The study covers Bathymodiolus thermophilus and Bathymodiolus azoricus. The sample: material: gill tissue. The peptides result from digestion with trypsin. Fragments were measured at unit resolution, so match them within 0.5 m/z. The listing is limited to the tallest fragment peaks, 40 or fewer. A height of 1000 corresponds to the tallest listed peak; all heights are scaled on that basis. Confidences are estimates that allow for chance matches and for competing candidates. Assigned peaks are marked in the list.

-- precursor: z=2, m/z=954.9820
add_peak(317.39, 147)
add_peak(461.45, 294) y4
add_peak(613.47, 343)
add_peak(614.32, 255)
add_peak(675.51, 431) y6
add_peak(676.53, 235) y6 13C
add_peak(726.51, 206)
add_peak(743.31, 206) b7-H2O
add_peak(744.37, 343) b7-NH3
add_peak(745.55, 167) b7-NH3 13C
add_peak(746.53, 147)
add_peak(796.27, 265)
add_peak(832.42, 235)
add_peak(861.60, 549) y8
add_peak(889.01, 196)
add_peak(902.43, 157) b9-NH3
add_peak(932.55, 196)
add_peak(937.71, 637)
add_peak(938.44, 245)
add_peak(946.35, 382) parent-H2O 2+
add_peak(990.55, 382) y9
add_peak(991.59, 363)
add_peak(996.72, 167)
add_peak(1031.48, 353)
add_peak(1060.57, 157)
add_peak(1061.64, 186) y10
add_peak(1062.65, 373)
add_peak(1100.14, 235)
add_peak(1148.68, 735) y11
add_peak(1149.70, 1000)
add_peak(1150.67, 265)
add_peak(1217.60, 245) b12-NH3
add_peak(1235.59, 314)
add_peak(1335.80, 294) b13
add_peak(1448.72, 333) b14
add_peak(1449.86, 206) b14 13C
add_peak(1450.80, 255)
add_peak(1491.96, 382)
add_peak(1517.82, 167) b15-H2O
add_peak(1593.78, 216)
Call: GFTLDNLSAEN[+0.9840]ATLSNLK
ID confidence: 98%
Modifications: deamidation on N11; Chemical formula: C82H133N21O31; Mass error: +0.9 ppm; Explained intensity: 43%; Bonds covered: 7 of 17; Observed mass: 1907.949 Da; Order not fixed by the main ion series: G1-L7, N11-A12, S15-K18